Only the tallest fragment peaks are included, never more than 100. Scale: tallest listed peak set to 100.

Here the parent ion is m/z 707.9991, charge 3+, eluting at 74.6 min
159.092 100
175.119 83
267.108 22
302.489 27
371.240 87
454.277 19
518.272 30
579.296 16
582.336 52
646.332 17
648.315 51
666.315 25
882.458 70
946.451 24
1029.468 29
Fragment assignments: y1 at 175.119; y3 at 371.240; y4 at 518.272; y5 at 646.332; y8 at 946.451; b2 at 267.108; b6 at 579.296; b7 at 666.315; b10 at 1029.468; y4-CH4SO at 454.277; y5-CH4SO at 582.336; y8-CH4SO at 882.458; b7-H2O at 648.315; immonium W at 159.092
Peptide call: HEALGASFTDFGGWQM(+15.99)PVR [99%]
Error: +0.8 ppm; Cleavages seen: 9 of 18; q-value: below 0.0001; Precursor neutral mass: 2120.975 Da

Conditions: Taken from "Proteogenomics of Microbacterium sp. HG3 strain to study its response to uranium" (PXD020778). Organism: Microbacterium sp. Recorded for this sample: strain: HG3. The peptides result from digestion with trypsin. These spectra were measured on Q Exactive HF.